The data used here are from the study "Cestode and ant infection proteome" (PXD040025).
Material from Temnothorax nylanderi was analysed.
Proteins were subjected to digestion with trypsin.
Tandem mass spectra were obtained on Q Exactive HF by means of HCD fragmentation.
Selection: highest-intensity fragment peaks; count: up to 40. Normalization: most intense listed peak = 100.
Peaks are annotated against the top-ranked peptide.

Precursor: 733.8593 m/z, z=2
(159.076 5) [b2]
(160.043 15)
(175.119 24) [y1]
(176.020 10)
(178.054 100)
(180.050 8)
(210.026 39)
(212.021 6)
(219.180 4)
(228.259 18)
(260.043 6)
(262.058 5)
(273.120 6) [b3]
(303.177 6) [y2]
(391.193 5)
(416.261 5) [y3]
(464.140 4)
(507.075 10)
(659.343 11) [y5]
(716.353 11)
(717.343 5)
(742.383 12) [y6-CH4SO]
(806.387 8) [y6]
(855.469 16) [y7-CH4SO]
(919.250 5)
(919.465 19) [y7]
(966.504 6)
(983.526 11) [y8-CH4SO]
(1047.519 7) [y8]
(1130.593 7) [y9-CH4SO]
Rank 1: GTNFQLM(ox)ENIQR [almost certain]
Precursor mass error: +3.9 ppm | Share of listed intensity explained: 35% | Backbone bonds with an ion: 9 of 11 | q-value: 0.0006